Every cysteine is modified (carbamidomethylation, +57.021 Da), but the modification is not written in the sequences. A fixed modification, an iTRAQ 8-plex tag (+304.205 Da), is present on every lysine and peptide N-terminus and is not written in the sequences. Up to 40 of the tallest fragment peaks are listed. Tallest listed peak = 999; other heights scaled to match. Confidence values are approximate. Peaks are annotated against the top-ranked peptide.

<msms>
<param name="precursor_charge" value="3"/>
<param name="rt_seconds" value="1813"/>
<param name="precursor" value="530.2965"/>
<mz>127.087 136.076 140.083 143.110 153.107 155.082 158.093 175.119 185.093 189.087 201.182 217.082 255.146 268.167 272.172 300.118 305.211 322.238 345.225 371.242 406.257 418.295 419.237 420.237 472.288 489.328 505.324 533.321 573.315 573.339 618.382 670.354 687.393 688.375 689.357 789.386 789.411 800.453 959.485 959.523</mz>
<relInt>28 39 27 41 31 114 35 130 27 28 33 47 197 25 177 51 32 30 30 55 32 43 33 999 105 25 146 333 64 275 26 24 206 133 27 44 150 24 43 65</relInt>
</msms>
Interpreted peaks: 175.119 y1+, 272.172 y2+, 371.242 y3+, 472.288 y4+, 573.339 y5+, 688.375 y6+, 789.411 y7+, 959.523 y9+, 420.237 b1+, 533.321 b2+, 687.393 b4+, 158.093 y1-NH3+, 255.146 y2-NH3+, 670.354 y6-H2O+, 505.324 a2+, 127.087 int(PG-CO), 155.082 int(PG), 189.087 int(TD-CO), 217.082 int(TD), 268.167 int(IPG), 305.211 tag ion
Putative peptide: DIPGLTDTTVPR (confidence 99%)
Theoretical neutral mass: 1587.8775 Da
Share of listed intensity explained: 83%
Backbone bonds with an ion: 11 of 11
Measured neutral mass: 1587.868 Da
Stretches of unproven order: none

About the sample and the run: Organism(s): Felis catus. Proteolytic enzyme: trypsin. MS/MS acquired on TripleTOF 5600.